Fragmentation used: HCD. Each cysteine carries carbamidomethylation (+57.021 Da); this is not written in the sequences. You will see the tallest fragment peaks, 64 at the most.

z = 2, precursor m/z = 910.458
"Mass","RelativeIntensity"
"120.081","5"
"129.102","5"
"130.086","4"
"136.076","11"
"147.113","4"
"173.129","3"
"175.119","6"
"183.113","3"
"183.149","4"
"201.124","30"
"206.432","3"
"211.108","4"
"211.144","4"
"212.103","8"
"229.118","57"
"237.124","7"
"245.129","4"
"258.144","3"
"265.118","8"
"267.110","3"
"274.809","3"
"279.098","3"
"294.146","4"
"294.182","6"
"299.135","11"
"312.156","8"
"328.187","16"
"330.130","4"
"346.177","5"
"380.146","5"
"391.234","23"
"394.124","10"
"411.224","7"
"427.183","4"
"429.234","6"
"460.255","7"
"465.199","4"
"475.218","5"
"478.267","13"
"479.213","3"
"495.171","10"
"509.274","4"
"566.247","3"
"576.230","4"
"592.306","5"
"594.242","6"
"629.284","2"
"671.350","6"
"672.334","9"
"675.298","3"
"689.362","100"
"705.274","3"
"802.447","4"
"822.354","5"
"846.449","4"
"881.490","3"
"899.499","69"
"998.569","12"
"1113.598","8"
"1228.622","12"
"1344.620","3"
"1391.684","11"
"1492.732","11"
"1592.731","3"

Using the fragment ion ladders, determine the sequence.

The precursor's neutral mass is 1818.901 Da, given m/z 910.458 and charge 2+.

Starting from water plus a proton (19.018), the y series reads from the C-terminus:
y1 147.113: +128.095 = K
y2 294.182: +147.069 = F
y3 391.234: +97.052 = P
y4 478.267: +87.033 = S
y6 689.362: +211.095 = a gap that fits N + P (order open)
y7 802.447: +113.085 = L/I
y8 899.499: +97.052 = P
y9 998.569: +99.070 = V
y10 1113.598: +115.029 = D
y12 1391.684: +278.086 = a gap that fits D + Y, or M + M(+15.99) (order open)
y13 1492.732: +101.048 = T
What is left from the last y ion to MH+: 327.18 = residues not identified by this step

b-ion ladder, read starting at the N-terminus, from a single proton (1.007):
b2 229.118: +228.111 = a gap that fits D + L/I, or E + V, or M + P (order open)
b3 328.187: +99.069 = V
b4 429.234: +101.047 = T
b ion 822.354: +393.120 = residues not identified by this step
b ion 1228.622: +406.268 = residues not identified by this step

Joining the ladders at b 1228.622 and y 689.362: 97.07 = P
Joining the ladders at b 1228.622 and y 478.267: 114.03 = N

Combined: (228.111 Da)VT(278.086 Da)DVPLPNSPFK. These steps give only the mass of each gap. Mass does not tell L from I, so L stands for either.

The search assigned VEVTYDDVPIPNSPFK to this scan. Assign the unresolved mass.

VE weighs 228.111, for the gap of 228.111.
YD weighs 278.090, for the gap of 278.086.
Its calculated mass is 1818.904 Da, and the precursor gives 1818.901.

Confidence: 0.99
Matched peaks: 147.113 y_1, 294.182 y_2, 391.234 y_3, 478.267 y_4, 689.362 y_6, 802.447 y_7, 899.499 y_8, 998.569 y_9, 1113.598 y_10, 1391.684 y_12, 1492.732 y_13, 229.118 b_2, 328.187 b_3, 429.234 b_4, 822.354 b_7, 1228.622 b_11, 129.102 y_1-H2O, 130.086 y_1-NH3, 460.255 y_4-H2O, 671.350 y_6-H2O, 672.334 y_6-NH3, 881.490 y_8-H2O, 211.108 b_2-H2O, 411.224 b_4-H2O, 201.124 a_2, 183.149 int(PI-CO), 211.144 int(PI), 212.103 int(PN), 237.124 int(TY-CO), 245.129 int(PF), 265.118 int(TY), 279.098 int(YD), 299.135 int(PNS), 312.156 int(DVP), 330.130 int(DDV), 380.146 int(TYD), 394.124 int(YDD), 427.183 int(DDVP), 479.213 int(VTYD), 495.171 int(TYDD), 509.274 int(PIPNS), 120.081 F immonium, 136.076 Y immonium